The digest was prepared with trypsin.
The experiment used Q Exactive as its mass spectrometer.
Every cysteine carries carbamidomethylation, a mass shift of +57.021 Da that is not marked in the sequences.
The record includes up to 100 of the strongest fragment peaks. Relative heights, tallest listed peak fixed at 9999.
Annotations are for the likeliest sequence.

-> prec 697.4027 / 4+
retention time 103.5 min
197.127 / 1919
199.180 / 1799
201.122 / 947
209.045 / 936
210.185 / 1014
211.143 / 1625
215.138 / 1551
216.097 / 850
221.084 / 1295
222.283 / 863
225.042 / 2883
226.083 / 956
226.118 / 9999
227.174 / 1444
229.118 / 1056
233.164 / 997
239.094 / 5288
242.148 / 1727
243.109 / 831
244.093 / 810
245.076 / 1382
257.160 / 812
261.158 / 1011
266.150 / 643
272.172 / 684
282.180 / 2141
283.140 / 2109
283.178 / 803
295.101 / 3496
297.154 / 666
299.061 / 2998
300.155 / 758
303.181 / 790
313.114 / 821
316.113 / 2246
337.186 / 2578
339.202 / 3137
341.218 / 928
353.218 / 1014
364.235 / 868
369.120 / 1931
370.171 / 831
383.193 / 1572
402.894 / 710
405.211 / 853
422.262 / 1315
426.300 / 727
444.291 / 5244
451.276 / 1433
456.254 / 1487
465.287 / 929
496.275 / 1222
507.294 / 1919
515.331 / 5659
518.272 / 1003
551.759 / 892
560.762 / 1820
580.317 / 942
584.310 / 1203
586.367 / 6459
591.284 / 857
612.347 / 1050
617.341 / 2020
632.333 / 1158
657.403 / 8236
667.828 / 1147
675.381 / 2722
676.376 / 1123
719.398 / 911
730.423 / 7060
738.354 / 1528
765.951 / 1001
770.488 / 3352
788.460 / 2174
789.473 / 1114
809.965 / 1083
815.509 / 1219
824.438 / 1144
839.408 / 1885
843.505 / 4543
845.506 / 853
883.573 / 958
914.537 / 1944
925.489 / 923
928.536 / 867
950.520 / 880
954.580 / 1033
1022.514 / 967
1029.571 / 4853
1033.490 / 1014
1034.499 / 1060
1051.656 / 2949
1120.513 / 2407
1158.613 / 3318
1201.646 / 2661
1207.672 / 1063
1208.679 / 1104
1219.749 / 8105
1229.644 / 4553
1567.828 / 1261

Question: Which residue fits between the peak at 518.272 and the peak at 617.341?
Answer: Gap: 99.069 | Match: valine (V) | Residue mass: 99.068

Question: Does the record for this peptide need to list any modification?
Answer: Negative.

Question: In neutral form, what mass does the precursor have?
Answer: 2785.582 Da, i.e. (m/z − 1.00728) × 4.

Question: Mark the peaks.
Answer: 444.291 -> y4, 515.331 -> y5, 586.367 -> y6, 657.403 -> y7, 770.488 -> y8, 883.573 -> y9, 1051.656 -> y11, 1219.749 -> y13, 518.272 -> b4, 617.341 -> b5, 730.423 -> b6, 843.505 -> b7, 422.262 -> b7++, 914.537 -> b8, 1029.571 -> b9, 1158.613 -> b10, 1229.644 -> b11, 1567.828 -> b14, 257.160 -> y2-NH3, 824.438 -> b15-NH3++, 815.509 -> a7, 242.148 -> AGL internal, 266.150 -> PAP internal, 282.180 -> IPA internal, 297.154 -> APQ internal, 300.155 -> IAD internal, 316.113 -> ADE internal, 337.186 -> PAPA internal, 339.202 -> PQI internal, 341.218 -> AGLV internal, 353.218 -> APAL internal, 507.294 -> PQIPA internal

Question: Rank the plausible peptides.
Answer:
- VRFDVLIADEAPQIPAPALLAAAGLVR (0.99)

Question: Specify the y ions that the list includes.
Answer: y4, y5, y6, y7, y8, y9, y11 and y13.